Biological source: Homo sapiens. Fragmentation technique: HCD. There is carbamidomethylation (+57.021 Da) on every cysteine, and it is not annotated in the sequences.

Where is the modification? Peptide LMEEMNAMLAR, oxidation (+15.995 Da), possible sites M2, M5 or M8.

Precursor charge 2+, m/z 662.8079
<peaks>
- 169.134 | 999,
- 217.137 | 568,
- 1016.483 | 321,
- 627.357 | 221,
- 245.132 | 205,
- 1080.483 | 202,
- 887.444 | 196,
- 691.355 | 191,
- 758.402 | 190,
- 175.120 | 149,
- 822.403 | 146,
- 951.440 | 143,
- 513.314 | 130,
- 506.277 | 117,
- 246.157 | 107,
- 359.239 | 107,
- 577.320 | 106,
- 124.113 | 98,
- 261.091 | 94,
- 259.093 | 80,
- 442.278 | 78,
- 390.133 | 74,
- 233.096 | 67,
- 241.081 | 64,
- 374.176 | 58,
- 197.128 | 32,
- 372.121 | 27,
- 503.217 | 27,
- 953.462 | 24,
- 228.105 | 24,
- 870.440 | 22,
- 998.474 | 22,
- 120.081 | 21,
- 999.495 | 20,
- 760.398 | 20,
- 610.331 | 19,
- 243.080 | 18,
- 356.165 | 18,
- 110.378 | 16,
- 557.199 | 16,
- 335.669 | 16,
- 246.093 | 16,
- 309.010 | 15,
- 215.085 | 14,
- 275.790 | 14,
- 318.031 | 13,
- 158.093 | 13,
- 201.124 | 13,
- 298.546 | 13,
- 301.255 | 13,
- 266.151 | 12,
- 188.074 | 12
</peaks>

The site is M8: LMEEMNAM[Oxidation]LAR. What is seen for y4 at 506.277, y5 at 577.320 and y6 at 691.355 fits M8 and does not fit M5. b2 at 245.132, y6 at 691.355 and y9 at 1080.483 will fit M8 but will not fit M2.

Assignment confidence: very high, 99%
Peak assignments:
158.09,y1-17
175.12,y1
217.14,a2
233.10,ME-28 internal
241.08,EE-18 internal
243.08,ME-18 internal
245.13,b2
246.09,MN internal
246.16,y2
259.09,EE internal
261.09,ME internal
356.17,b3-18
359.24,y3
372.12,MEE-18 internal
374.18,b3
390.13,MEE internal
442.28,y4-64
503.22,b4
506.28,y4
513.31,y5-64
577.32,y5
627.36,y6-64
691.36,y6
758.40,y7-64
822.40,y7
887.44,y8-64
951.44,y8
1016.48,y9-64
1080.48,y9